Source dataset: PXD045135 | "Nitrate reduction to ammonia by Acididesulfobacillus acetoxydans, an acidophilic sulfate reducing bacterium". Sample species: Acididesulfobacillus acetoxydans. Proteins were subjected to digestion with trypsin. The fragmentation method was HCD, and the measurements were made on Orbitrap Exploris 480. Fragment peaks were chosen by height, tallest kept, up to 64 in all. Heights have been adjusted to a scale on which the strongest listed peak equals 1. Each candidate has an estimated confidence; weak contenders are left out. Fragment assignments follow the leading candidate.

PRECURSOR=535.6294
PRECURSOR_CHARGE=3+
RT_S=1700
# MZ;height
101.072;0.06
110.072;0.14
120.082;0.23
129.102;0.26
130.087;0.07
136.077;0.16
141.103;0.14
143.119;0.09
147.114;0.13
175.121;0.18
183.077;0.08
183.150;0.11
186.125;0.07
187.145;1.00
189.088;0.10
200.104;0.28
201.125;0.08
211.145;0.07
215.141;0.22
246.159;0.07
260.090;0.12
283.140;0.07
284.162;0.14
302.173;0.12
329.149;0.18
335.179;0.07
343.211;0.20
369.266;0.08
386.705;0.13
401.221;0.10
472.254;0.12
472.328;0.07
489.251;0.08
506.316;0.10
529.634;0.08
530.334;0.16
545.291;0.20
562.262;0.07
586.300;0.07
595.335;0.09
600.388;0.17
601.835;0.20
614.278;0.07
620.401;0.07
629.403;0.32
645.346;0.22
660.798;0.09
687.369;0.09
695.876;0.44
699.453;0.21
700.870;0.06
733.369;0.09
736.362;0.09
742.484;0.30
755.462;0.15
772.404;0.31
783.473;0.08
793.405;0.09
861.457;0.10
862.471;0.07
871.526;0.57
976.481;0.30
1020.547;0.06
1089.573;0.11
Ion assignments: 147.11 (y1 +K), 401.22 (y3 +TH(ox)), 472.25 (y4 +A), 586.30 (y5 +N), 733.37 (y6 +F), 861.46 (y7 +K), 976.48 (y8 +D), 1089.57 (y9 +I), 545.29 (y9²⁺), 601.84 (y10²⁺ +L), 645.35 (y11²⁺ +S), 695.88 (y12²⁺ +T), 215.14 (b2 +TL), 129.10 (y1-H2O), 130.09 (y1-NH3), 283.14 (y2-NH3), 687.37 (y12-NH3²⁺), 187.15 (a2), 529.63 (parent-H2O³⁺), 284.16 (internal LTS-H2O), 302.17 (internal LTS), 110.07 (Imm-H), 120.08 (Imm-F)
Call: TLTSLIDKFNATH(ox)K (75%)
Precursor neutral mass: 1603.866 Da